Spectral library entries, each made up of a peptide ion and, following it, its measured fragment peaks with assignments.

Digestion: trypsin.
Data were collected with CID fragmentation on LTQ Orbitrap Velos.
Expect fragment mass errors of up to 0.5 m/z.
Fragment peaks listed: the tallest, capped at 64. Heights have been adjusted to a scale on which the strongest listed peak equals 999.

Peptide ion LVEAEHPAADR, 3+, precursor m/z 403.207
    175.09,12
    185.13,93 = a2
    213.10,74 = b2
    265.18,14
    342.25,10
    385.04,21
    389.36,14
    393.59,16
    394.60,32
    433.89,73 = y8^2
    471.06,19
    489.40,179 = y9-H2O^2
    498.41,999 = y9^2
    499.32,15
    529.33,16
    547.93,101 = y10^2
Conf.: 99%

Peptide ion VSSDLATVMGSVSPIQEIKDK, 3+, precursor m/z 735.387
    484.33,36
    502.29,38 = b5
    529.53,47
    555.53,58
    573.41,39 = b6
    591.31,118
    626.88,90
    627.49,35
    651.12,202 = y12^2
    656.37,31 = b7-H2O
    659.21,32
    661.56,138
    667.65,519
    670.43,34
    696.06,36
    704.79,42
    708.55,161
    716.66,367 = y13^2
    717.61,150
    718.54,42
    723.77,664
    755.46,31
    766.16,163 = y14^2
    779.54,83
    816.73,534 = y15^2
    817.52,71
    822.87,38
    843.34,72
    852.23,696 = y16^2
    853.10,112
    861.34,56
    864.65,45
    866.57,82
    872.25,65
    873.64,65 = y7
    880.96,38
    890.09,68
    908.82,224 = y17^2
    909.57,51
    921.01,136
    921.65,102
    930.27,46
    937.79,63
    940.75,104
    953.64,101
    966.33,162 = y18^2
    973.84,43
    978.86,38
    988.35,30
    994.48,54
    995.21,44
    996.98,62
    1000.80,87
    1001.61,34
    1009.86,999 = y19^2
    1010.67,223
    1020.87,39
    1024.75,40
    1035.29,43
    1044.32,86
    1053.41,403 = y20^2
    1054.14,92
    1057.93,78
    1058.79,54
Conf.: 99%

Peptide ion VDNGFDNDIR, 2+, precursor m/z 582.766
    215.03,68 = b2
    288.18,365 = y2
    319.13,64
    386.15,55
    403.24,69 = y3
    417.24,45
    458.43,56
    466.95,112 = y8-H2O^2
    470.19,43
    473.90,52
    475.81,407 = y8^2
    489.83,404
    503.48,74
    510.26,41
    511.38,43
    515.42,49
    516.30,96 = b5-NH3
    517.31,176 = y4
    519.54,43
    524.50,63
    525.59,140
    533.32,191 = b5
    538.35,57
    542.15,47
    543.05,44
    548.60,60
    549.40,87
    550.45,41
    551.45,77
    553.60,81
    556.53,130
    560.27,61
    565.03,571
    566.08,401
    568.70,48
    573.18,381
    573.99,999 = p-H2O^2
    574.76,53
    631.41,104 = b6-NH3
    632.36,556 = y5
    633.29,73 = y5 iso1
    648.33,79 = b6
    663.31,47
    699.69,119
    700.62,55
    779.45,304 = y6
    780.40,42 = y6 iso1
    781.57,49
    788.12,61
    836.44,304 = y7
    837.40,43 = y7 iso1
    859.43,58 = b8-H2O
    860.38,126 = b8-NH3
    873.58,46
    877.35,321 = b8
    878.39,47 = b8 iso1
    904.51,41
    950.49,250 = y8
    951.50,43 = y8 iso1
    964.58,48
    973.44,45 = b9-NH3
    990.53,50 = b9
    1065.49,79 = y9
    1076.48,70
Conf.: 99%

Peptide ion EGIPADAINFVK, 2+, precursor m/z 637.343
    254.22,30
    284.11,26
    300.11,90 = b3
    324.17,27
    338.17,27
    437.33,27
    450.24,26 = b5-H2O
    478.12,32
    479.00,32
    487.81,979 = y9^2
    507.31,73 = y4
    522.59,133
    523.37,34
    524.56,27
    530.62,27
    534.29,30
    544.48,44
    545.42,33
    565.28,31 = b6-H2O
    569.70,45
    584.42,37
    599.44,27
    608.93,34
    616.00,48
    618.43,37
    619.41,115
    620.40,104 = y5
    623.86,90
    625.23,103
    627.78,163
    628.52,95 = p-H2O^2
    657.37,28
    681.76,26
    683.34,32
    690.43,79
    691.42,68
    715.38,28
    730.09,61
    731.16,63
    732.06,48
    736.51,24
    739.69,28
    744.71,25
    749.49,31 = b8-H2O
    772.50,83
    773.28,33
    795.29,62
    795.93,36
    796.72,29
    806.46,95 = y7
    816.86,25
    833.67,28
    837.35,136
    838.41,32
    862.75,38
    863.44,28 = b9-H2O
    877.57,53 = y8
    950.52,44
    954.48,28
    955.56,29
    974.60,999 = y9
    975.69,52 = y9 iso1
    1063.54,91
    1109.44,30
Conf.: 99%

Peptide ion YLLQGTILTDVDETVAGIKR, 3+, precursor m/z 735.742
    242.13,19
    249.11,99 = a2
    250.21,13
    277.11,95 = b2
    390.24,42 = b3
    473.37,13
    518.32,38 = b4
    519.40,13 = b4 iso1
    544.55,33
    600.16,42
    602.13,20 = y11^2
    606.08,19
    632.29,29
    637.99,153
    643.95,327 = y18^3
    652.51,80 = y12^2
    653.52,13
    676.05,23
    679.90,17
    681.42,19
    699.63,13
    709.09,186 = y13^2
    709.99,30
    717.55,32
    718.49,39
    721.63,17
    724.43,72
    765.69,150 = y14^2
    766.49,29
    771.55,12
    809.78,12
    816.24,158 = y15^2
    817.12,25
    821.50,12
    822.38,17
    835.76,80 = y16-H2O^2 or y16-NH3^2
    836.61,17
    844.73,956 = y16^2
    845.52,171
    857.34,24
    873.66,14
    874.69,14
    891.30,42
    899.91,177 = y17-H2O^2 or y17-NH3^2
    900.63,148
    908.76,573 = y17^2
    909.58,113
    910.33,13
    938.77,11
    947.91,57
    956.32,117 = y18-H2O^2
    957.14,36
    962.33,64
    963.25,25
    965.31,999 = y18^2
    966.10,282
    973.94,23
    988.68,12
    1013.03,12
    1019.33,30
    1020.24,14
    1021.90,48 = y19^2
    1022.82,15
    1054.94,12
Conf.: 99%

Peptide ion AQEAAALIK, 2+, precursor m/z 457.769
    166.08,34
    175.10,46
    183.02,79 = b2-NH3
    200.03,194 = b2
    230.04,48
    258.01,112
    260.21,26 = y2
    272.10,25
    274.18,31
    329.14,93 = b3
    357.17,66
    373.34,23 = y3
    375.23,120
    376.26,24
    399.34,29
    400.23,32 = b4
    407.34,24
    413.35,53
    414.16,28
    416.24,25
    416.92,30
    422.10,146 = y8^2
    423.17,24
    425.91,23
    427.00,25
    434.00,34
    434.94,34
    435.66,42
    439.07,86
    440.06,208
    440.73,39
    441.37,29
    442.59,32
    443.23,23 = a5
    444.38,45 = y4
    445.61,35
    446.35,25
    448.10,550
    449.02,918 = p-H2O^2
    449.74,83 = p-NH3^2
    474.31,34
    493.20,34
    500.34,27
    515.36,69 = y5
    521.15,57
    528.11,26
    556.35,119
    557.34,52
    576.92,23
    578.67,29
    580.35,32
    586.41,244 = y6
    622.39,32
    655.40,145 = b7
    656.44,53 = b7 iso1
    666.37,33
    669.40,29
    671.42,33
    703.26,37
    715.44,999 = y7
    716.40,41 = y7 iso1
    768.45,91 = b8
    784.51,43
    786.44,70
Conf.: 99%